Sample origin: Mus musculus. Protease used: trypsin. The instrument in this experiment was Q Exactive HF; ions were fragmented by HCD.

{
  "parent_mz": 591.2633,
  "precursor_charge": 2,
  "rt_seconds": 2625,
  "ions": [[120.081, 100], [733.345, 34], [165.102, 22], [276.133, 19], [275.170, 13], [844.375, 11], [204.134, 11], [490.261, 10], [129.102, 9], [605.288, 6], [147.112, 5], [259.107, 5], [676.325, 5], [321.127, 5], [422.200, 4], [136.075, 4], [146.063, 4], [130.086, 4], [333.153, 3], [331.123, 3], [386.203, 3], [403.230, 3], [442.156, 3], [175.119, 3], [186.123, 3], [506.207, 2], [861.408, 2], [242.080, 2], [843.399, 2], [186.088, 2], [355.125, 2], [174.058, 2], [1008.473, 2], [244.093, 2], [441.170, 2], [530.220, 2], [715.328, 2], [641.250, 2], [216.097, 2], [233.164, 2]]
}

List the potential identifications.
(+42.01)-MFQGADSQAGK, 0.99

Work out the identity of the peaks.
y1 +K 147.11
y2 +G 204.13
y3 +A 275.17
y4 +Q 403.23
y5 +S 490.26
y6 +D 605.29
y7 +A 676.33
y8 +G 733.35
y9 +Q 861.41
y10 +F 1008.47
b1 +(+42.01)-M 174.06
b2 +F 321.13
b4 +QG 506.21
y1-H2O 129.10
y1-NH3 130.09
y2-H2O 186.12
y4-NH3 386.20
y8-H2O 715.33
y9-H2O 843.40
y9-NH3 844.38
y9-H2O++ 422.20
a1 146.06
internal QG 186.09
internal SQ 216.10
internal GAD 244.09
internal FQ 276.13
internal DSQ 331.12
internal FQG 333.15
imm(F) 120.08

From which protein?
Jupiter microtubule associated homolog 2 (Jpt2, Q6PGH2), residues 1 to 11.

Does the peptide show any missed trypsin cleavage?
There are none.

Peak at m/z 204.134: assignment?
m/z 204.134 corresponds to y2, i.e. the last 2 residues (GK), charge 1+.